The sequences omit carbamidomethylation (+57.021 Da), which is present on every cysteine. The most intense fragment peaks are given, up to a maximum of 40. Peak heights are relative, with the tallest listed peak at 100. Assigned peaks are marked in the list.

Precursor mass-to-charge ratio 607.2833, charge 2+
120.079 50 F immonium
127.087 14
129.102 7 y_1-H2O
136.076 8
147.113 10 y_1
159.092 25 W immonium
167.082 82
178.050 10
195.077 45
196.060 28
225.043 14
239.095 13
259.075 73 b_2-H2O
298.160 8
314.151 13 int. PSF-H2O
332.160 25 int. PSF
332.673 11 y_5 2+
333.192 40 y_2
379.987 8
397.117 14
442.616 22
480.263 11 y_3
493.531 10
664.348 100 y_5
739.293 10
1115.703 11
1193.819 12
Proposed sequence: EM[Oxidation]SSVPSFWK
Probability: 90%
Molecular formula: C55H80N12O17S
Intensity explained: 54%
Cleavages seen: 4 of 9
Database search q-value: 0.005
Precursor neutral mass: 1212.552 Da

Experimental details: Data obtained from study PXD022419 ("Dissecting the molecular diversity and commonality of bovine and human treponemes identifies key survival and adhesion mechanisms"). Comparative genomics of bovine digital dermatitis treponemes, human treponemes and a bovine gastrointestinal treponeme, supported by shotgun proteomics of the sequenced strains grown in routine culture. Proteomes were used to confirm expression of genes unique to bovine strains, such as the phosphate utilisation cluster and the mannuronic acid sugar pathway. Experimental condition: material: cell pellet. Protease for the digest: trypsin. Instrument used: Q Exactive.